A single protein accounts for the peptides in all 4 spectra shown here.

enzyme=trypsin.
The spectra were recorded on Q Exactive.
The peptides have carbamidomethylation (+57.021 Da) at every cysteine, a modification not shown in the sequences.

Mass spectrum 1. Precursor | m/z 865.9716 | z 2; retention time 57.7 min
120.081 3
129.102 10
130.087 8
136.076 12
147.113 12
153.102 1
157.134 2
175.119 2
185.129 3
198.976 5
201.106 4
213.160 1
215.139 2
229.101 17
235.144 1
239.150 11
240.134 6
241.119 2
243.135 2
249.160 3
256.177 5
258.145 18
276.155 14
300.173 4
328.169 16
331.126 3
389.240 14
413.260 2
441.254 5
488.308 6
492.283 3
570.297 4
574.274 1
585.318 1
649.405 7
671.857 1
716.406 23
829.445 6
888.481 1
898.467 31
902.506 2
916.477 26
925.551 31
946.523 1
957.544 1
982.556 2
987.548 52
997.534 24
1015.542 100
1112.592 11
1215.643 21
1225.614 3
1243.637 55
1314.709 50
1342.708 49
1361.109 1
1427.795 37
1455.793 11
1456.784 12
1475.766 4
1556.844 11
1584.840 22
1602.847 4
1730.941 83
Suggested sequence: VRPTMMLSVPMVIEK
Match confidence: 0.99
Assigned peaks: y1-H2O = 129.10, y1-NH3 = 130.09, y1 = 147.11, int. PM-CO = 201.11, int. VI = 213.16, int. IE-CO = 215.14, int. PM = 229.10, b2-NH3 = 239.15, int. IE = 243.14, b2 = 256.18, y2-H2O = 258.15, y2 = 276.16, int. VPM = 328.17, y3 = 389.24, int. PMVI = 441.25, y4 = 488.31, int. PMVIE = 570.30, int. PTMML = 574.27, b5 = 585.32, b12²⁺ = 671.86, y6 = 716.41, b7 = 829.45, a8 = 888.48, b8-H2O = 898.47, y8 = 902.51, b8 = 916.48, a9 = 987.55, b9-H2O = 997.53, b9 = 1015.54, b10 = 1112.59, a11 = 1215.64, b11 = 1243.64, a12 = 1314.71, b12 = 1342.71, a13 = 1427.80, b13 = 1455.79, b13 13C = 1456.78, y13 = 1475.77, a14 = 1556.84, b14 = 1584.84, precursor = 1730.94

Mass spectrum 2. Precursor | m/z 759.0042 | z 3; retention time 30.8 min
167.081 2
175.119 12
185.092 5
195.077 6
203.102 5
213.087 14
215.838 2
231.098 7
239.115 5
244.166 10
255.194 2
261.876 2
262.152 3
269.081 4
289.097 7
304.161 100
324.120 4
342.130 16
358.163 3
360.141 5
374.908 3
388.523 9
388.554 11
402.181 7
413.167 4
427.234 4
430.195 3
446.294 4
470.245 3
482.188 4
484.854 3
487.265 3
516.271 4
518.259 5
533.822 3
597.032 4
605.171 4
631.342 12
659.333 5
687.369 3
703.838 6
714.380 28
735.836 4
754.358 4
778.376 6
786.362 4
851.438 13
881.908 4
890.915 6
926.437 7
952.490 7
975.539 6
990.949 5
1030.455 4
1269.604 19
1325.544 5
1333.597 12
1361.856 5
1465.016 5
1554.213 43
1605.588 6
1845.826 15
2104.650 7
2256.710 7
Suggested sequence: ETEACLTHSETTHM(ox)LVDER
Match confidence: 0.99
Assigned peaks: y1 = 175.12, a2 = 203.10, b2-H2O = 213.09, b2 = 231.10, y2 = 304.16, b3-H2O = 342.13, b3 = 360.14, b4-H2O = 413.17, y4 = 518.26, y5 = 631.34, y12-CH4SO²⁺ = 703.84, y6-CH4SO = 714.38, y12²⁺ = 735.84, y13-CH4SO²⁺ = 754.36, y6 = 778.38, y13²⁺ = 786.36, y7-CH4SO = 851.44, y8-CH4SO = 952.49, y11-CH4SO = 1269.60, y11 = 1333.60

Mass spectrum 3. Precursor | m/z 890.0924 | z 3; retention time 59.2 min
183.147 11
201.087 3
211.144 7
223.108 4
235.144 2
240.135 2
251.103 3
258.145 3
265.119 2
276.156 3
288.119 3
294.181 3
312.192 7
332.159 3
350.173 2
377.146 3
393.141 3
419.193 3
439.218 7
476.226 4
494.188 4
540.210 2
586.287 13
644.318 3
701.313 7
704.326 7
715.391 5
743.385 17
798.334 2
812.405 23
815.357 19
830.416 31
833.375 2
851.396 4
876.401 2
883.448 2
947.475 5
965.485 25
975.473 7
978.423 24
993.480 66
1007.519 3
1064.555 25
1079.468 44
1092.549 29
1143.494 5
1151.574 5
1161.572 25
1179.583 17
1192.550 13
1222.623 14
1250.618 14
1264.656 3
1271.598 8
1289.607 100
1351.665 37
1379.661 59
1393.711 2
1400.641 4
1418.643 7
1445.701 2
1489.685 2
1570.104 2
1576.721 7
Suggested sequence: FGDRPAVSYVSAEPLTYNDFYEK
Match confidence: 0.99
Assigned peaks: int. AE = 201.09, int. PL = 211.14, int. SY-CO = 223.11, int. SY = 251.10, y2-H2O = 258.15, int. TY = 265.12, y2 = 276.16, int. SAE = 288.12, int. PLT-H2O = 294.18, int. PLT = 312.19, int. VSY-H2O = 332.16, int. VSY = 350.17, int. NDF = 377.15, int. YND = 393.14, y3 = 439.22, b4 = 476.23, int. TYND = 494.19, int. YNDF = 540.21, y4 = 586.29, b6 = 644.32, y5 = 701.31, int. PLTYND = 704.33, a7 = 715.39, b7 = 743.39, y6-NH3 = 798.33, b8-H2O = 812.41, y6 = 815.36, b8 = 830.42, a9 = 965.49, b9-H2O = 975.47, y7 = 978.42, b9 = 993.48, a10 = 1064.56, y8 = 1079.47, b10 = 1092.55, b11-H2O = 1161.57, b11 = 1179.58, y9 = 1192.55, a12 = 1222.62, b12 = 1250.62, y10-H2O = 1271.60, y10 = 1289.61, a13 = 1351.67, b13 = 1379.66, y11-H2O = 1400.64, y11 = 1418.64, y12 = 1489.69, y13 = 1576.72

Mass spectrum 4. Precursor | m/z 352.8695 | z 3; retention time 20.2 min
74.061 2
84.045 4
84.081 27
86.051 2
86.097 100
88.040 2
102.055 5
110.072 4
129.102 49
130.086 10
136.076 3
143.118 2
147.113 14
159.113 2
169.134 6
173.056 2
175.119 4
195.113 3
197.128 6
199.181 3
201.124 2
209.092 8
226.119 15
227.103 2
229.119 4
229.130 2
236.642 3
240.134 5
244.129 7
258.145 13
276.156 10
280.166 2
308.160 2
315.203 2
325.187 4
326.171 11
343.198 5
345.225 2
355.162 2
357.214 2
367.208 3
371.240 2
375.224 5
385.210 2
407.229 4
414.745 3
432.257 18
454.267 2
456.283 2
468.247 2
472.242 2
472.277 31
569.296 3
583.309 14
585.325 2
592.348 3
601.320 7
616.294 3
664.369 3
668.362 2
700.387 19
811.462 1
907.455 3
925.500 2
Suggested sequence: IDKVEPVEK
Match confidence: 0.99
Assigned peaks: y1²⁺ = 74.06, imm(E-H2O) = 84.05, imm(K-NH3) = 84.08, imm(L/I) = 86.10, imm(D) = 88.04, imm(E) = 102.06, y1-H2O = 129.10, y1-NH3 = 130.09, y1 = 147.11, int. PV-CO = 169.13, int. PV = 197.13, a2 = 201.12, int. EP-H2O = 209.09, int. EP = 227.10, b2 = 229.12, y4²⁺ = 236.64, int. DK = 244.13, y2-H2O = 258.15, y2 = 276.16, int. VEP-H2O = 308.16, int. VEP = 326.17, int. DKV = 343.20, b3 = 357.21, y3 = 375.22, y7²⁺ = 414.75, y4-H2O = 454.27, b4 = 456.28, int. DKVE = 472.24, y4 = 472.28, y5-H2O = 583.31, b5 = 585.33, y5 = 601.32, b6-H2O = 664.37, y6 = 700.39, y7-NH3 = 811.46, y8-H2O = 925.50

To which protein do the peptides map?
AMP-binding enzyme (FUT82_16200, A0A0B7GZZ9, Treponema phagedenis).

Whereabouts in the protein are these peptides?
FGDRPAVSYVSAEPLTYNDFYEK (23-45), ETEACLTHSETTHMLVDER (99-117), VRPTMMLSVPMVIEK (246-260), IDKVEPVEK (546-554).

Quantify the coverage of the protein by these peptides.
A total of 66 of 581 residues (11%).